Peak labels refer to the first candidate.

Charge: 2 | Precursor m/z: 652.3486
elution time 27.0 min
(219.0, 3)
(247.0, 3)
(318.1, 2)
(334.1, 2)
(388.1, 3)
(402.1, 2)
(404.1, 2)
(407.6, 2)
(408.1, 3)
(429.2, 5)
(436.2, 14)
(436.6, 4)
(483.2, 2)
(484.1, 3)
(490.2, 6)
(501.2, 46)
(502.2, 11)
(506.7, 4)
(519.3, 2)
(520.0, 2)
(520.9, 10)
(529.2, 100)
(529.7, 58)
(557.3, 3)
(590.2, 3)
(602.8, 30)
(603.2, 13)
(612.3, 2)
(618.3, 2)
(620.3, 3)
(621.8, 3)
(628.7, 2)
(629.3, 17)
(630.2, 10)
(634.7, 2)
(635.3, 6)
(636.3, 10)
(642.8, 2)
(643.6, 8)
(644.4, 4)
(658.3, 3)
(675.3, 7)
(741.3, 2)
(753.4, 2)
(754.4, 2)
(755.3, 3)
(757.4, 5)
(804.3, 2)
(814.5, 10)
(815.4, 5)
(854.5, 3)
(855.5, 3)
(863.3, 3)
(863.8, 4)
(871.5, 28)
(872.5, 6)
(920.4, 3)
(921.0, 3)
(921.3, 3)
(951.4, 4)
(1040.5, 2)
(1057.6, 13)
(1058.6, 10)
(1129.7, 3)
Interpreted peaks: 404.1 y3+ +TQR, 501.2 y4+ +P, 629.3 y5+ +K, 757.4 y6+ +Q, 814.5 y7+ +G, 871.5 y8+ +G, 436.2 y8++, 1057.6 y9+ +W, 529.7 y9++, 602.8 y10++ +F, 247.0 b2+ +VF, 490.2 b4+ +WG, 675.3 b6+ +GQ, 483.2 y4-H2O+, 612.3 y5-NH3+, 1040.5 y9-NH3+, 658.3 b6-NH3+, 519.3 a5+, 643.6 prec-H2O++, 502.2 y4+ iso1, 815.4 y7+ iso1, 1058.6 y9+ iso1
What it could be:
1. VFWGGQKPTQR, 99%
Modifications: none | Theoretical neutral mass: 1302.6833 Da | Matched intensity: 53% | Bonds covered: 8 of 10 | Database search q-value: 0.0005 | Neutral mass: 1302.683 Da | Residues the ladder does not order: T9-R11

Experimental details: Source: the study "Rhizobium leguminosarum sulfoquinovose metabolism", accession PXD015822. The sample material stems from Rhizobium cf. leguminosarum. Recorded for this sample: material: whole cell lysate; treatment: sulfoquinovose. Digestion: trypsin. Recorded with CID fragmentation (instrument: LTQ Orbitrap Elite). The fragment scans are low resolution (about ±0.5 m/z).